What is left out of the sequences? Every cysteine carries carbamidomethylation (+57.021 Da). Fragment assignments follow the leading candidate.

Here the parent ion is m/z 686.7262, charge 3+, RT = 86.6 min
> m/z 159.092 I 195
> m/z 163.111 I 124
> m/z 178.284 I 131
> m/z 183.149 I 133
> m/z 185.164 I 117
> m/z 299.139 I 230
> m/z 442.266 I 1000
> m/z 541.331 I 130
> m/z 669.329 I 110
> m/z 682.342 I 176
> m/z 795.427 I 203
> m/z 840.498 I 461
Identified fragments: {"y4+": 442.266, "y7+": 840.498, "a2+": 299.139, "b6+": 795.427, "imm. W": 159.092, "b5+": 682.342, "y5+": 541.331}
Rank 1: YYELLIVNPIWLVPPTK - 0.90
Modifications: none | Formula: C103H156N20O24 | Calculated monoisotopic mass: 2057.1601 Da | Cleavages seen: 5 of 16 | Organism: Mus musculus | Stretches of unproven order: Y1-L5, V7-I10, W11-L12, P14-K17

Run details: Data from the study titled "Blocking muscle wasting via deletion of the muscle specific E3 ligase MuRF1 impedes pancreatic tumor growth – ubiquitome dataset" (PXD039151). Biological source: Mus musculus. Conditions of this sample: material: tibialis anterior muscle (pooled); extract: diGly (K-ε-GG) ubiquitin remnant peptide enrichment. The peptides come from proteins digested with trypsin. Instrument: Orbitrap Fusion Lumos (fragmentation by HCD).